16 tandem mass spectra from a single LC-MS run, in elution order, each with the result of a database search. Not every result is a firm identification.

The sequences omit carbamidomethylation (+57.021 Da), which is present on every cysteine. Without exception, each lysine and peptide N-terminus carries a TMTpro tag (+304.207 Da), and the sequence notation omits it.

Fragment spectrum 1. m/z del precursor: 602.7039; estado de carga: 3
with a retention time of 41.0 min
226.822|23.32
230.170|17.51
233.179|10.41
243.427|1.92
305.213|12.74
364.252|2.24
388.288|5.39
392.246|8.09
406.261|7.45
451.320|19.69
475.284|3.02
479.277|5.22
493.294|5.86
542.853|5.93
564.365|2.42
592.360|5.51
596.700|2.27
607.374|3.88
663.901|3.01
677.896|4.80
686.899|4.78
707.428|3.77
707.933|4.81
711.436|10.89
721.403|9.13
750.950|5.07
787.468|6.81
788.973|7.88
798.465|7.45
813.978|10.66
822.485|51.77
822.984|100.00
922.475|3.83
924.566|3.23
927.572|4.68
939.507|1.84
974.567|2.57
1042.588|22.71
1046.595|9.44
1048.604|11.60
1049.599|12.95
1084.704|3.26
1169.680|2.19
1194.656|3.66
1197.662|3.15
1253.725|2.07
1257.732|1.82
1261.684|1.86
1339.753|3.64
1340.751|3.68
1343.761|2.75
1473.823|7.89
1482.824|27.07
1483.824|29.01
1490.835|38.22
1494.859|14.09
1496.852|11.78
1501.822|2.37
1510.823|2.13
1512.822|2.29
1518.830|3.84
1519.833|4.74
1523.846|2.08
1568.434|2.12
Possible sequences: {"SSLESNKK via the M+1 peak": "likely, 75%", "SSIESNKK via the M+1 peak": "long shot, 10%"}
Marked peaks under the best match: 305.213 [intact tag]; 364.252 [a1]; 392.246 [b1]; 451.320 [y1]; 479.277 [b2]; 542.853 [y4^2]; 564.365 [a3]; 592.360 [b3]; 596.700 [precursor-NH3^3]; 607.374 [y5^2]; 677.896 [b7^2]; 707.428 [y7^2]; 707.933 [y7^2 iso1]; 721.403 [b4]; 922.475 [b6]; 1084.704 [y4]

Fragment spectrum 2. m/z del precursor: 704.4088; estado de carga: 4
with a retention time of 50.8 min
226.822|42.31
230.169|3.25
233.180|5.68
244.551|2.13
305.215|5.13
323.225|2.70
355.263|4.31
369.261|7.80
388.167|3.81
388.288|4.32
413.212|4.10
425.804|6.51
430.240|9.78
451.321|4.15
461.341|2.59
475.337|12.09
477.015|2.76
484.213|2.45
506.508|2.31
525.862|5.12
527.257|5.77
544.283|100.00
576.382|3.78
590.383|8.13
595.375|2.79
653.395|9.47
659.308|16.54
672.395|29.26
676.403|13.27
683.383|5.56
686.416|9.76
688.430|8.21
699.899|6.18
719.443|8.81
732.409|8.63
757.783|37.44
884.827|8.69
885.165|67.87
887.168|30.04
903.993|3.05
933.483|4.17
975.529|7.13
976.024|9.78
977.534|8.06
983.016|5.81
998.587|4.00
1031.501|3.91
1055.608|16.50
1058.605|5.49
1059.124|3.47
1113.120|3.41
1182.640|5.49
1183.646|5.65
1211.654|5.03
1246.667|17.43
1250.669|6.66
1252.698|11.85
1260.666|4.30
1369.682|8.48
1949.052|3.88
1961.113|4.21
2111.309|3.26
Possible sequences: {"KIVTEGDKSSVVN(deam)NPTGR": "near certain, 99%"}
Marked peaks: 305.215 [intact tag]; 369.261 [b1^2]; 413.212 [y4-NH3]; 425.804 [b2^2]; 430.240 [y4]; 475.337 [b3^2]; 525.862 [b4^2]; 527.257 [y5-NH3]; 544.283 [y5]; 590.383 [b5^2]; 595.375 [b8^3]; 653.395 [b10^3]; 659.308 [y6]; 676.403 [b7^2]; 686.416 [b11^3]; 699.899 [precursor-H2O^4]; 719.443 [b12^3]; 732.409 [y11^2]; 757.783 [b13^3]; 933.483 [y15^2]; 983.016 [y16^2]; 1031.501 [y10]

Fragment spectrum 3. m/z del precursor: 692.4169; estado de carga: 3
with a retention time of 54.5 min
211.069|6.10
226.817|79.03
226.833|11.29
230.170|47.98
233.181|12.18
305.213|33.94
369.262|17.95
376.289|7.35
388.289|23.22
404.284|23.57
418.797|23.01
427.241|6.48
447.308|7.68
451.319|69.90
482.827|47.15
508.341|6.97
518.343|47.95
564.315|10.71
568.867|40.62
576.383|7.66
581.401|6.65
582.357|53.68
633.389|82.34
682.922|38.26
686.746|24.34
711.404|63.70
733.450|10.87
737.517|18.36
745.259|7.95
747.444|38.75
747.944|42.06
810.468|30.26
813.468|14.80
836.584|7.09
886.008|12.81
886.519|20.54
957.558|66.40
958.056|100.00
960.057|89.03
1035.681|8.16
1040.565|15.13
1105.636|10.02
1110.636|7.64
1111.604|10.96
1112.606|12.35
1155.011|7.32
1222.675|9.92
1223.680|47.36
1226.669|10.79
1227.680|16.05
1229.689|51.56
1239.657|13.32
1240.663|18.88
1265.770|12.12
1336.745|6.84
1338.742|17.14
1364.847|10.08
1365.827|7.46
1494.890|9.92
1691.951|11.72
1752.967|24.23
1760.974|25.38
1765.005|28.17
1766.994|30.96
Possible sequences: {"KVGAATEVEMK": "near certain, 99%"}
Marked peaks: 305.213 [intact tag]; 369.262 [b1^2]; 418.797 [b2^2]; 447.308 [b3^2]; 451.319 [y1]; 482.827 [b4^2]; 518.343 [b5^2]; 568.867 [b6^2]; 582.357 [y2]; 633.389 [b7^2]; 682.922 [b8^2]; 686.746 [precursor-NH3^3]; 711.404 [y3]; 737.517 [b1]; 747.444 [b9^2]; 747.944 [b9^2 iso1]; 810.468 [y4]; 836.584 [b2]; 1035.681 [b5]; 1040.565 [y6]; 1111.604 [y7]; 1112.606 [y7 iso1]; 1239.657 [y9]; 1240.663 [y9 iso1]; 1265.770 [b7]; 1364.847 [b8]

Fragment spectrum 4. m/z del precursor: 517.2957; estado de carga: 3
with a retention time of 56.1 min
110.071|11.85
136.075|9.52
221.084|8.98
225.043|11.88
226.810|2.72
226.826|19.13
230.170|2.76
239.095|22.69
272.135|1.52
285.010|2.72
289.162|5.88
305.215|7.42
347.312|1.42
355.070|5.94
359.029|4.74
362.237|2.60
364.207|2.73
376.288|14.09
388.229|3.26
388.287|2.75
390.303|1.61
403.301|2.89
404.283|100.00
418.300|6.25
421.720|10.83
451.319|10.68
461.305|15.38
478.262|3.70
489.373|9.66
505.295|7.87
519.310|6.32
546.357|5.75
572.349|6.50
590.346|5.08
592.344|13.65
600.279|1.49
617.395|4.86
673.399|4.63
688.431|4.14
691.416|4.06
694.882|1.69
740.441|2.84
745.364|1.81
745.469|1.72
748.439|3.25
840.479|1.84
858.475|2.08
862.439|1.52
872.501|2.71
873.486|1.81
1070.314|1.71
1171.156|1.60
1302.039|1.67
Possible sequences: {"GVMVGQTAIVNR via the M+1 peak": "likely, 65%", "GVMVGQ(deam)TAIVNR": "long shot, 25%"}
Marked peaks under the best match: 272.135 [y2-NH3]; 289.162 [y2]; 305.215 [intact tag]; 362.237 [b1]; 388.229 [y3]; 461.305 [b2]; 572.349 [y5]; 592.344 [b3]; 673.399 [y6]; 691.416 [b4]; 748.439 [b5]; 840.479 [y8-H2O]; 858.475 [y8]

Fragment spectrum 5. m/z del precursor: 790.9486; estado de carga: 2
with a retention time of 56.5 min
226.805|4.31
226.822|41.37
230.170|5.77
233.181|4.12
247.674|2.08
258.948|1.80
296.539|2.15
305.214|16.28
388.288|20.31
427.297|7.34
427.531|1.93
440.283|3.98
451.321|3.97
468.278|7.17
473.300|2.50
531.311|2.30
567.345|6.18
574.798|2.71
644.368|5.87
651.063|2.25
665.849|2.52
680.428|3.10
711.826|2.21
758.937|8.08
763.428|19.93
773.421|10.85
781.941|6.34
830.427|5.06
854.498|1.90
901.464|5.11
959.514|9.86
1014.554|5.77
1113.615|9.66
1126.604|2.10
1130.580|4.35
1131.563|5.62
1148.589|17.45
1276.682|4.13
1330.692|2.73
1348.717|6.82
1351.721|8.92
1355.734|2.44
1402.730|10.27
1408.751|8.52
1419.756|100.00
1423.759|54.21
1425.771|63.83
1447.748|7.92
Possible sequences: {"YVLAGEGNK and a sodium ion in place of a proton (+21.982 Da), position not fixed by the fragments": "very likely, 90%"}
Marked peaks: 305.214 [intact tag]; 440.283 [a1]; 451.321 [y1]; 468.278 [b1]; 567.345 [b2]; 680.428 [b3]; 773.421 [y4]; 781.941 [precursor-H2O^2]; 830.427 [y5]; 901.464 [y6]; 959.514 [b6]; 1014.554 [y7]; 1113.615 [y8]; 1130.580 [b8]

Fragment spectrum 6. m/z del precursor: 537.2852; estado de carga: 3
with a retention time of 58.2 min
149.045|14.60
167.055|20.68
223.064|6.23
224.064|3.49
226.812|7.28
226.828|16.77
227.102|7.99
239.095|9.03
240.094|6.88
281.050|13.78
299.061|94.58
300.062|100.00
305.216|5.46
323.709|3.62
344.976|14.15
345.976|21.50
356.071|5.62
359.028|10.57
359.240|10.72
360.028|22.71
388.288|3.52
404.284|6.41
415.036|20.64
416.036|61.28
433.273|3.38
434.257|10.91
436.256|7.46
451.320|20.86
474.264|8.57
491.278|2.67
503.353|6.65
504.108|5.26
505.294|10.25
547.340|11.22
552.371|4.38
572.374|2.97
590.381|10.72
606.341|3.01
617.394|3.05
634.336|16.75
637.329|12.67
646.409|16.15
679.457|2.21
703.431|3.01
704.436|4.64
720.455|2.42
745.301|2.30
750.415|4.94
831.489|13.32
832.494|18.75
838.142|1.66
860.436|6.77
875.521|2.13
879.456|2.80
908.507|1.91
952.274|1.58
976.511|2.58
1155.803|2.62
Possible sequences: {"EAEPEIYN(deam)AIR": "very likely, 90%"}
Marked peaks: 305.216 [intact tag]; 359.240 [y3]; 434.257 [b1]; 474.264 [y4]; 505.294 [b2]; 606.341 [a3]; 634.336 [b3]; 637.329 [y5]; 750.415 [y6]; 860.436 [b5]; 879.456 [y7]; 976.511 [y8]

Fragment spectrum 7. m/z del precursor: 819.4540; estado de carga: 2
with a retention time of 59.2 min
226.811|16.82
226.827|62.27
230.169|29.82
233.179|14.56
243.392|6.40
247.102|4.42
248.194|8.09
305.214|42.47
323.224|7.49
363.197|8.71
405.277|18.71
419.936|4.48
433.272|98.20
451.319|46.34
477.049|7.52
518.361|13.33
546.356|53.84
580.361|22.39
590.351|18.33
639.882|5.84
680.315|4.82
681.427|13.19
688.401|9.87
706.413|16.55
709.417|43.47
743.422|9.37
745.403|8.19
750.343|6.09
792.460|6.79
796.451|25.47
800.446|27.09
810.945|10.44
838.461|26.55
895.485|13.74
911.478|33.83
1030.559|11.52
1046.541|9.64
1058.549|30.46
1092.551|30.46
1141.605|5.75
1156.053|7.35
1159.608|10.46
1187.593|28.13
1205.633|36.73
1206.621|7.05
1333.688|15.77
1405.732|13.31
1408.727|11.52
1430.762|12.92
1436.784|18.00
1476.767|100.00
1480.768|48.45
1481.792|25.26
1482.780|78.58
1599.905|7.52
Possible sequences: {"QLYT(fo)GYEK": "very likely, 90%"}
Marked peaks: 305.214 [intact tag]; 405.277 [a1]; 433.272 [b1]; 451.319 [y1]; 518.361 [a2]; 546.356 [b2]; 580.361 [y2]; 681.427 [a3]; 709.417 [b3]; 743.422 [y3]; 800.446 [y4]; 810.945 [precursor-NH3^2]; 838.461 [b4]; 895.485 [b5]; 911.478 [y5-H2O]; 1058.549 [b6]; 1092.551 [y6]; 1187.593 [b7]; 1205.633 [y7]

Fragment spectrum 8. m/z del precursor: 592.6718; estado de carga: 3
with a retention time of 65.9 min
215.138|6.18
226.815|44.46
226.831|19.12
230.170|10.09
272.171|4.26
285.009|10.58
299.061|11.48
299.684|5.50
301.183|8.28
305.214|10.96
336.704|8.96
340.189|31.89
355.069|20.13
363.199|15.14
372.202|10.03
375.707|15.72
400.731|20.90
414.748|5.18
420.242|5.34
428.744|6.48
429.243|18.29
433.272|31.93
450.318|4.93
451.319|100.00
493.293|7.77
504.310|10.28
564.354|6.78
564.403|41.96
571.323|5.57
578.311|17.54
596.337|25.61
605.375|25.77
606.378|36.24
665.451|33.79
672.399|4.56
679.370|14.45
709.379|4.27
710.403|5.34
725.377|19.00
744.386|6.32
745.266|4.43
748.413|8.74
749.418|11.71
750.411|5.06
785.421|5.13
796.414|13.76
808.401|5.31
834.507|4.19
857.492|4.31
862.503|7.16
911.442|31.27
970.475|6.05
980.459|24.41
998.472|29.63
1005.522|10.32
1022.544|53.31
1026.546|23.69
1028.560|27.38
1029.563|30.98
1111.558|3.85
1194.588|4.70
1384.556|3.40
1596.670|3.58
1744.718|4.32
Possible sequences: {"QYT(fo)ADSLTLK": "very likely, 90%"}
Marked peaks: 305.214 [intact tag]; 433.272 [b1]; 451.319 [y1]; 564.403 [y2]; 596.337 [b2]; 665.451 [y3]; 725.377 [b3]; 796.414 [b4]; 911.442 [b5]; 970.475 [a6]; 980.459 [b6-H2O]; 998.472 [b6]; 1111.558 [b7]; 1194.588 [b8-H2O]

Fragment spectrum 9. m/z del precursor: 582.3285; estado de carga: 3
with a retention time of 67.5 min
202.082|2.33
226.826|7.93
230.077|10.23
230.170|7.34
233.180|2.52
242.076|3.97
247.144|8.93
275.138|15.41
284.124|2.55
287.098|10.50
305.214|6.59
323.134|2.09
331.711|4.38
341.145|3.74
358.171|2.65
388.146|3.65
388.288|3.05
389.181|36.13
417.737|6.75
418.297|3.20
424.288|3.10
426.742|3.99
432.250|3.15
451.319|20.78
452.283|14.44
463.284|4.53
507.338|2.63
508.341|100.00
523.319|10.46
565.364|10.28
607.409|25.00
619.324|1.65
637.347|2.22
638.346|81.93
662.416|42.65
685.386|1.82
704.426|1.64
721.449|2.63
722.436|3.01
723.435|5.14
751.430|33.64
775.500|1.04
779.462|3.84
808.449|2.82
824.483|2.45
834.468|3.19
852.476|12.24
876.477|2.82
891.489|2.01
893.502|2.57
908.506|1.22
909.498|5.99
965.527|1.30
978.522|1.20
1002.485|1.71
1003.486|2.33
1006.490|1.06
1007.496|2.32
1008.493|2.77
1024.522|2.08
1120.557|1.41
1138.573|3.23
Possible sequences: {"FADLTGN(deam)NVGK": "likely, 80%", "FADLTGNN(deam)VGK": "long shot, 15%"}
Marked peaks under the best match: 202.082 [internal-N(deam)N-CO]; 230.077 [internal-N(deam)N]; 287.098 [internal-GN(deam)N]; 305.214 [intact tag]; 388.146 [internal-TGN(deam)N]; 424.288 [a1]; 451.319 [y1]; 452.283 [b1]; 508.341 [y2]; 523.319 [b2]; 607.409 [y3]; 638.346 [b3]; 704.426 [y4-NH3]; 721.449 [y4]; 723.435 [a4]; 751.430 [b4]; 824.483 [a5]; 834.468 [b5-H2O]; 852.476 [b5]; 876.477 [y6-NH3]; 891.489 [b6-H2O]; 893.502 [y6]; 909.498 [b6]; 1007.496 [b7-NH3]; 1008.493 [b7-NH3 iso1]; 1024.522 [b7]; 1120.557 [b8-H2O]; 1138.573 [b8]

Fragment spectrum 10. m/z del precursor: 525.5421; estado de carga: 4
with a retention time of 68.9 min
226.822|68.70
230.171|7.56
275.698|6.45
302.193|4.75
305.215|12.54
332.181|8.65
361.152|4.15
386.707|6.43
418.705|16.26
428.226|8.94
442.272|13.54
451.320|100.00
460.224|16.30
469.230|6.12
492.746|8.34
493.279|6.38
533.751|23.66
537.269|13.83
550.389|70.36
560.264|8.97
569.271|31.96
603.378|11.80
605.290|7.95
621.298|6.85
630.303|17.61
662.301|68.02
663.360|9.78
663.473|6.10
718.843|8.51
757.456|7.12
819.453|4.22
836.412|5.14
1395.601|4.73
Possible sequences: {"HM(ox)GW(kyn)TEAADLIVK": "very likely, 85%"}
Marked peaks: 275.698 [y2^2]; 305.215 [intact tag]; 418.705 [b4^2]; 442.272 [b1]; 451.320 [y1]; 460.224 [b5-H2O^2]; 469.230 [b5^2]; 533.751 [b6^2]; 550.389 [y2]; 560.264 [b7-H2O^2]; 569.271 [b7^2]; 662.301 [b9^2]; 663.473 [y3]; 718.843 [b10^2]

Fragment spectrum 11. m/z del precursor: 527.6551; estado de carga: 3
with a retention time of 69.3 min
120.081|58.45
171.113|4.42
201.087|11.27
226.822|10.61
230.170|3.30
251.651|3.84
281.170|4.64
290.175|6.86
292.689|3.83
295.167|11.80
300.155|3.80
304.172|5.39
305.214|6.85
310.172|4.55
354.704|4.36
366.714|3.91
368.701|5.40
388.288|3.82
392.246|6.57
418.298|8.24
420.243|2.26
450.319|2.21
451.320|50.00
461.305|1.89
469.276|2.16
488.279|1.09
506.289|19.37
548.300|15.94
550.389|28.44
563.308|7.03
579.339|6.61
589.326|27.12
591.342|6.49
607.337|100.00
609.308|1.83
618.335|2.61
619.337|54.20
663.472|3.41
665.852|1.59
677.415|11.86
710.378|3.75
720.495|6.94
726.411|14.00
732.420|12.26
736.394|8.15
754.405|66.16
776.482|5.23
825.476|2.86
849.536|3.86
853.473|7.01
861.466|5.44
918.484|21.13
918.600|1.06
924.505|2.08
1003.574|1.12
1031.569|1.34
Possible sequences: {"S(fo)QAIEGLVK": "very likely, 85%"}
Marked peaks: 300.155 [internal-IEG]; 305.214 [intact tag]; 392.246 [a1]; 420.243 [b1]; 451.320 [y1]; 548.300 [b2]; 550.389 [y2]; 591.342 [a3]; 619.337 [b3]; 663.472 [y3]; 720.495 [y4]; 732.420 [b4]; 849.536 [y5]; 861.466 [b5]; 918.484 [b6]; 1003.574 [a7]; 1031.569 [b7]

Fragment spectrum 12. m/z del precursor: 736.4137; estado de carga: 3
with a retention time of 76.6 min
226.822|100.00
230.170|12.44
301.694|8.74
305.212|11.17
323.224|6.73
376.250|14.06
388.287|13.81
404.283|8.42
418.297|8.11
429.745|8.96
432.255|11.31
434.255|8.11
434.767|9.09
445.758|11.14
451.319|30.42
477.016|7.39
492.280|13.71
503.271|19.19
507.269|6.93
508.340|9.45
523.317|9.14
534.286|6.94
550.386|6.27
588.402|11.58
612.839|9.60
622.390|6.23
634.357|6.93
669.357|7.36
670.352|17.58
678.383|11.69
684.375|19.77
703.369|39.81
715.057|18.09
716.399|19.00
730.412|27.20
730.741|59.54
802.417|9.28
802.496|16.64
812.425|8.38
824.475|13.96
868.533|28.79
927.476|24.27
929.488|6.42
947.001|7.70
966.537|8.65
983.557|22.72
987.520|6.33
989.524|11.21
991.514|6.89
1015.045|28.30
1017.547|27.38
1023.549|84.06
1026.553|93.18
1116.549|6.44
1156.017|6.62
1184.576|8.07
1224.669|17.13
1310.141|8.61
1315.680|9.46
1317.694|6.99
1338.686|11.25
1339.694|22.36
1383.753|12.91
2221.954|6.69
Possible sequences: {"AVLVDSVVDDKFNR + a sodium ion in place of a proton (+21.982 Da) (site open)": "toss-up, 40%"}
Marked peaks: 305.212 [intact tag]; 376.250 [b1]; 434.767 [y4^2]; 492.280 [y5^2]; 588.402 [b3]; 703.369 [y9^2]; 730.412 [precursor-H2O^3]; 730.741 [precursor-NH3^3]; 802.496 [b5]; 868.533 [y4]; 966.537 [y5-NH3]; 983.557 [y5]; 1224.669 [b9]; 1339.694 [b10]

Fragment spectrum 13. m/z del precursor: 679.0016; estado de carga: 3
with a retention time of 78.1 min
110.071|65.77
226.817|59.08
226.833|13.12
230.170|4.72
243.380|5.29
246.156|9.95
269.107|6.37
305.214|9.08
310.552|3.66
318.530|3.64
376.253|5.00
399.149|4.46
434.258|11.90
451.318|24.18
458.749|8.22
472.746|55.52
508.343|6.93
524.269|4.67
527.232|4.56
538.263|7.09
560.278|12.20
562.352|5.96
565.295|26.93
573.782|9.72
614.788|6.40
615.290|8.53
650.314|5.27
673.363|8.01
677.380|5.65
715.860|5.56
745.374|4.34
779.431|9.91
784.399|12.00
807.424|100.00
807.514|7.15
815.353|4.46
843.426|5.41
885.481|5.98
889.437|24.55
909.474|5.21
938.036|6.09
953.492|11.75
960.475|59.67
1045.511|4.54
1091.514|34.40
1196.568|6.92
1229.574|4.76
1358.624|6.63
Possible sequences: {"EMLEHMAST(fo)LAQGER": "toss-up, 45%", "EMLEHMAS(fo)TLAQGER": "toss-up, 45%"}
Marked peaks under the best match: 110.071 [immonium H]; 269.107 [internal-HM]; 305.214 [intact tag]; 434.258 [b1]; 472.746 [b5^2]; 538.263 [b6^2]; 560.278 [y5]; 565.295 [b2]; 573.782 [b7^2]; 614.788 [y11^2]; 615.290 [y11^2 iso1]; 673.363 [y6]; 779.431 [a4]; 784.399 [y7-H2O]; 807.424 [b4]; 889.437 [y8]; 960.475 [y9]; 1091.514 [y10]

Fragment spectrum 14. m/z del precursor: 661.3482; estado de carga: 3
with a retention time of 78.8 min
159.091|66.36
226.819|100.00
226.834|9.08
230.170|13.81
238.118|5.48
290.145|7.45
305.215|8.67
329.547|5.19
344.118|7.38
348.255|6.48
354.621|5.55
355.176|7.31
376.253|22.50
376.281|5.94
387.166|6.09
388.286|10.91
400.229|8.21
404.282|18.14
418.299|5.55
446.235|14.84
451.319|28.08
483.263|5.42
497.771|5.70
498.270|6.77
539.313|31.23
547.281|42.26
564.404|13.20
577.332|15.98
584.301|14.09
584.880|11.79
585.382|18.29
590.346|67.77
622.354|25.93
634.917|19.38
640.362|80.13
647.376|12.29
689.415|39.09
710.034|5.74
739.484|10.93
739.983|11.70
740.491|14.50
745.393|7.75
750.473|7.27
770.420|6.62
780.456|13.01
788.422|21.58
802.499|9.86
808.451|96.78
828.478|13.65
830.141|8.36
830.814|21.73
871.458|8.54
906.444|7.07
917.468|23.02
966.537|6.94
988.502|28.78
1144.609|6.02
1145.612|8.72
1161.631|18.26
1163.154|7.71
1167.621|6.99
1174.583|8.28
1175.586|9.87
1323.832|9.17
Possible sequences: {"AYTPAWAEQITGVS(fo)R": "very likely, 85%"}
Marked peaks: 159.091 [immonium W]; 290.145 [y2]; 305.215 [intact tag]; 348.255 [a1]; 355.176 [internal-PAW]; 376.253 [b1]; 387.166 [internal-WAE]; 446.235 [y4]; 539.313 [b2]; 547.281 [y5]; 622.354 [b3-H2O]; 640.362 [b3]; 770.420 [y7-H2O]; 780.456 [a5]; 788.422 [y7]; 808.451 [b5]; 917.468 [y8]; 988.502 [y9]; 1174.583 [y10]; 1175.586 [y10 iso1]

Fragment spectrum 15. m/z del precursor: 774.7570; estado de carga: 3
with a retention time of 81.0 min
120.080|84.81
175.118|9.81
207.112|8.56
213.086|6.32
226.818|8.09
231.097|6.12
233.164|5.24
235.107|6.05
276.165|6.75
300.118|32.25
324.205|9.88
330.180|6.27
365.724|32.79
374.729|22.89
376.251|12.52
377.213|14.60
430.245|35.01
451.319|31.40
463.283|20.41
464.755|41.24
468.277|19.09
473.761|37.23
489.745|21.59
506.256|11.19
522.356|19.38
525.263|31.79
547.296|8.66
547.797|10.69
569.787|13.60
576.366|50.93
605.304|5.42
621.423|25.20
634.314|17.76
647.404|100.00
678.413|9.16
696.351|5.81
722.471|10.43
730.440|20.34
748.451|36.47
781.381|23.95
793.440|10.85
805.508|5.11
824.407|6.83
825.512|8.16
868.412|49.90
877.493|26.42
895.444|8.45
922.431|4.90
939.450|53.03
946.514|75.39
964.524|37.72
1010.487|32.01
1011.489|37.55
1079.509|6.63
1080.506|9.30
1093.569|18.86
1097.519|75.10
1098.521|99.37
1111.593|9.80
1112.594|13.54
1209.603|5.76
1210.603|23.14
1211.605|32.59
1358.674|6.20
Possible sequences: {"YPLDN(deam)GQLYQGFVAK": "likely, 70%"}
Marked peaks: 120.080 [immonium F]; 451.319 [y1]; 468.277 [b1]; 522.356 [y2]; 621.423 [y3]; 678.413 [b3]; 793.440 [b4]; 825.512 [y5]

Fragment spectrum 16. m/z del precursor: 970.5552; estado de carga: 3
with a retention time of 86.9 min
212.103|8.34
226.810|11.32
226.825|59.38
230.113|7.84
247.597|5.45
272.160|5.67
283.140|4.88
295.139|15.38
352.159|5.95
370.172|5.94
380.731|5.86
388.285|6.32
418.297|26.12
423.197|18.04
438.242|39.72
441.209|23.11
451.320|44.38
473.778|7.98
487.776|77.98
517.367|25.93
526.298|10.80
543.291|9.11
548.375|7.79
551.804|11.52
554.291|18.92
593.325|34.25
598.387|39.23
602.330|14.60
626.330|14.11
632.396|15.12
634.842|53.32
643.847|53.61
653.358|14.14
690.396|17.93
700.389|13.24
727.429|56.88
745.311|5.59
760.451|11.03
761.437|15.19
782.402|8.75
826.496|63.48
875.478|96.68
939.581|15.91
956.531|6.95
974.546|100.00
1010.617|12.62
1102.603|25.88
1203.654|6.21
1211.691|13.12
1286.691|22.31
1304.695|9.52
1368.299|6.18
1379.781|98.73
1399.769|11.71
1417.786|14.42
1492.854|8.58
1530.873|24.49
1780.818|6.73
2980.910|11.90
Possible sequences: {"LVN(deam)ENVQTTLIPAGGSAIVEFK": "very likely, 95%", "LVNEN(deam)VQTTLIPAGGSAIVEFK": "long shot, 5%"}
Marked peaks under the best match: 212.103 [internal-QT-H2O]; 230.113 [internal-QT]; 272.160 [internal-SAI]; 283.140 [internal-PAGG]; 370.172 [internal-PAGGS]; 418.297 [b1]; 441.209 [internal-PAGGSA]; 451.320 [y1]; 517.367 [b2]; 598.387 [y2]; 632.396 [b3]; 690.396 [y11^2]; 727.429 [y3]; 761.437 [b4]; 826.496 [y4]; 875.478 [b5]; 939.581 [y5]; 956.531 [b6-H2O]; 974.546 [b6]; 1010.617 [y6]; 1102.603 [b7]; 1203.654 [b8]; 1211.691 [y9]; 1286.691 [b9-H2O]; 1304.695 [b9]; 1379.781 [y11]; 1399.769 [b10-H2O]; 1417.786 [b10]; 1492.854 [y12]; 1530.873 [b11]

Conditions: The peptides result from digestion with trypsin. The peptides were measured on Orbitrap Fusion Lumos.